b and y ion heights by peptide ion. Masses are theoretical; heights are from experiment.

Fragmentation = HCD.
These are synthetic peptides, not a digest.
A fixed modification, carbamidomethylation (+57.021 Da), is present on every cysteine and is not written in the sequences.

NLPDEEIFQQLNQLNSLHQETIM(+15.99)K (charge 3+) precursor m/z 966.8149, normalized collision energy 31
147.1128; 37 [y1]
228.1343; 100 [b2]
294.1482; 93 [y2]
325.1870; 37 [b3]
407.2323; 30 [y3]
451.7237; 10 [y7(2+)]
508.2799; 50 [y4]
637.3225; 23 [y5]
665.3452; 13 [y11(2+)]
729.3745; 10 [y12(2+)]
765.3811; 50 [y6]
786.3959; 23 [y13(2+)]
842.9380; 20 [y14(2+)]
902.4400; 63 [y7]
906.9673; 13 [y15(2+)]
970.9966; 17 [y16(2+)]
1015.5241; 23 [y8]
1044.5308; 57 [y17(2+)]
1101.0728; 17 [y18(2+)]
1102.5562; 43 [y9]
1214.5688; 13 [b10]
1216.5990; 57 [y10]
1287.6289; 13 [y21(2+)]
1327.6528; 13 [b11]
1329.6831; 43 [y11]
1336.1553; 13 [y22(2+)]
1441.6958; 17 [b12]
1571.7847; 23 [y13]
1684.8687; 17 [y14]

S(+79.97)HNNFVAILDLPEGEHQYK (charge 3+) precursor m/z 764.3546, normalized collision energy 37
147.1128; 9 [y1]
305.0645; 6 [b2]
310.1761; 6 [y2]
390.1472; 7 [b6(2+)]
438.2347; 6 [y3]
494.2302; 27 [y8(2+)]
533.1504; 6 [b4]
575.2936; 19 [y4]
680.2188; 25 [b5]
761.3577; 25 [y6]
779.2872; 17 [b6]
850.3243; 43 [b7]
890.4003; 17 [y7]
963.4084; 9 [b8]
987.4531; 100 [y8]
1100.5371; 13 [y9]
1191.5194; 7 [b10]
1215.5641; 14 [y10]

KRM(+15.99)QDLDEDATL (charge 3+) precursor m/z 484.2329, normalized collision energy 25
132.1019; 46 [y1]
233.1496; 23 [y2]
338.1658; 2 [b5(2+)]
452.2213; 6 [b7(2+)]
516.7426; 10 [b8(2+)]
574.2560; 45 [b9(2+)]
609.7746; 100 [b10(2+)]
660.2985; 89 [b11(2+)]
675.3243; 2 [b5]
788.4083; 2 [b6]
903.4353; 2 [b7]

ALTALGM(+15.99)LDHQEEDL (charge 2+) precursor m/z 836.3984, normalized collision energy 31
132.1019; 21 [y1]
185.1284; 97 [b2]
247.1288; 36 [y2]
286.1761; 93 [b3]
357.2133; 100 [b4]
376.1714; 6 [y3]
470.2973; 22 [b5]
527.3188; 4 [b6]
674.3542; 7 [b7]
693.8139; 4 [y12(2+)]
770.3315; 38 [y6]
885.3585; 21 [y7]
998.4425; 19 [y8]
1145.4779; 14 [y9]
1167.5826; 4 [b11]
1202.4994; 100 [y10]
1296.6252; 14 [b12]
1315.5835; 36 [y11]
1386.6206; 21 [y12]
1425.6678; 10 [b13]
1487.6682; 19 [y13]

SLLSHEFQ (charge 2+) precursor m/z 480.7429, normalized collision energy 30
147.0764; 12 [y1]
201.1234; 100 [b2]
314.2074; 7 [b3]
334.1741; 6 [b6(2+)]
538.2984; 6 [b5]
560.2463; 24 [y4]
647.2784; 30 [y5]
667.3409; 43 [b6]
760.3624; 73 [y6]
814.4094; 35 [b7]

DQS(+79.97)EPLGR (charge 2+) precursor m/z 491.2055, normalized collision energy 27
175.1190; 6 [y1]
221.6423; 9 [y4(2+)]
232.1404; 21 [y2]
244.0928; 47 [b2]
345.2245; 6 [y3]
411.0912; 4 [b3]
442.2773; 100 [y4]
540.1337; 1 [b4]
571.3198; 34 [y5]
738.3182; 33 [y6]

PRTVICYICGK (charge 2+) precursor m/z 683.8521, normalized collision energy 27
147.1128; 16 [y1]
204.1343; 48 [y2]
254.1611; 12 [b2]
355.2088; 2 [b3]
364.1649; 100 [y3]
445.7313; 12 [b7(2+)]
454.2773; 6 [b4]
477.2490; 18 [y4]
502.2733; 5 [b8(2+)]
567.3613; 22 [b5]
582.2886; 3 [b9(2+)]
610.7994; 2 [b10(2+)]
635.3257; 3 [y10(2+)]
640.3123; 11 [y5]
727.3920; 16 [b6]
800.3430; 17 [y6]
890.4553; 36 [b7]
913.4270; 7 [y7]
1003.5394; 68 [b8]
1012.4954; 3 [y8]
1113.5431; 10 [y9]
1163.5699; 14 [b9]
1220.5914; 14 [b10]

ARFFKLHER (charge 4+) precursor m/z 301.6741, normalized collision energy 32
175.1190; 81 [y1]
221.1139; 42 [y3(2+)]
228.1455; 92 [b2]
277.6559; 8 [y4(2+)]
304.1616; 66 [y2]
341.7034; 8 [y5(2+)]
375.2139; 25 [b3]
378.2173; 3 [y8(3+)]
415.2376; 3 [y6(2+)]
441.2205; 100 [y3]
522.2823; 3 [b4]
554.3045; 86 [y4]
650.3773; 3 [b5]
682.3995; 12 [y5]

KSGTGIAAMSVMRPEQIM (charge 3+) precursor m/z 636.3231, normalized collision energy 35
150.0583; 100 [y1]
216.1343; 5 [b2]
263.1424; 23 [y2]
308.1767; 4 [b7(2+)]
343.6952; 3 [b8(2+)]
374.2034; 2 [b4]
431.2249; 4 [b5]
452.7315; 3 [b10(2+)]
502.2657; 2 [b11(2+)]
544.3090; 18 [b6]
615.3461; 26 [b7]
617.2963; 3 [y5]
645.8365; 16 [b13(2+)]
686.3832; 38 [b8]
758.8842; 34 [b15(2+)]
773.3975; 11 [y6]
817.4236; 11 [b9]
822.9135; 84 [b16(2+)]
879.4555; 11 [b17(2+)]
904.4557; 26 [b10]
1003.5241; 10 [b11]
1090.5383; 13 [y9]

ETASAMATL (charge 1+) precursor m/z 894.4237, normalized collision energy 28
233.1496; 55 [y2]
302.1347; 31 [b3]
460.2038; 100 [b5]
591.2443; 95 [b6]
662.2814; 48 [b7]
763.3291; 76 [b8]

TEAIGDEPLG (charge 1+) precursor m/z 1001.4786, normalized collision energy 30
189.1234; 13 [y2]
231.0975; 31 [b2]
286.1761; 100 [y3]
302.1347; 96 [b3]
415.2187; 18 [y4]
587.2672; 15 [y6]
700.3512; 12 [y7]
716.3098; 10 [b7]
926.4465; 6 [b9]

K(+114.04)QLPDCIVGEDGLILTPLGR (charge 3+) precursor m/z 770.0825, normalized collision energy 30
175.1190; 4 [y1]
221.6423; 2 [y4(2+)]
232.1404; 2 [y2]
371.2037; 8 [b2]
428.7027; 5 [b6(2+)]
442.2773; 48 [y4]
484.2878; 28 [b3]
485.2448; 4 [b7(2+)]
534.7789; 2 [b8(2+)]
543.3250; 64 [y5]
563.2897; 3 [b9(2+)]
627.8110; 2 [b10(2+)]
656.4090; 100 [y6]
670.3826; 5 [y13(2+)]
685.3245; 3 [b11(2+)]
696.3675; 4 [b5]
713.8352; 12 [b12(2+)]
769.4930; 68 [y7]
826.9193; 4 [b14(2+)]
856.3982; 26 [b6]
882.5771; 8 [y8]
912.9799; 2 [y17(2+)]
939.5986; 19 [y9]
969.4822; 26 [b7]
1054.6255; 15 [y10]
1068.5507; 14 [b8]
1125.5721; 4 [b9]
1183.6681; 5 [y11]
1240.6896; 21 [y12]
1339.7579; 4 [y13]
1426.6631; 5 [b12]
1539.7472; 4 [b13]

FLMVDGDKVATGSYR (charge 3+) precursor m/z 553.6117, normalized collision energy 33
175.1190; 14 [y1]
213.1108; 2 [y3(2+)]
261.1598; 53 [b2]
338.1823; 5 [y2]
392.2002; 7 [b3]
425.2143; 3 [y3]
441.2456; 8 [y8(2+)]
482.2358; 16 [y4]
491.2686; 1 [b4]
498.7591; 2 [y9(2+)]
527.2698; 20 [y10(2+)]
583.2834; 24 [y5]
584.7833; 45 [y11(2+)]
634.3175; 40 [y12(2+)]
654.3206; 62 [y6]
661.3265; 7 [b13(2+)]
699.8377; 100 [y13(2+)]
742.8582; 1 [b14(2+)]
753.3890; 32 [y7]
756.3798; 18 [y14(2+)]
778.3440; 2 [b7]
881.4839; 10 [y8]
996.5109; 3 [y9]
1053.5323; 4 [y10]
1168.5593; 11 [y11]

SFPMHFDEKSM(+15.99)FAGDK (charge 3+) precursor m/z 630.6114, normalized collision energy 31
147.1128; 20 [y1]
235.1077; 23 [b2]
262.1397; 5 [y2]
319.1612; 15 [y3]
332.1605; 4 [b3]
386.1707; 1 [y7(2+)]
390.1983; 10 [y4]
450.2182; 6 [y8(2+)]
514.7395; 16 [y9(2+)]
537.2667; 11 [y5]
572.2530; 8 [y10(2+)]
645.7872; 26 [y11(2+)]
684.3021; 6 [y6]
714.3167; 71 [y12(2+)]
771.3342; 20 [y7]
779.8369; 24 [y13(2+)]
828.3633; 100 [y14(2+)]
862.3552; 5 [b7]
899.4291; 5 [y8]
1028.4717; 7 [y9]
1143.4987; 8 [y10]
1290.5671; 11 [y11]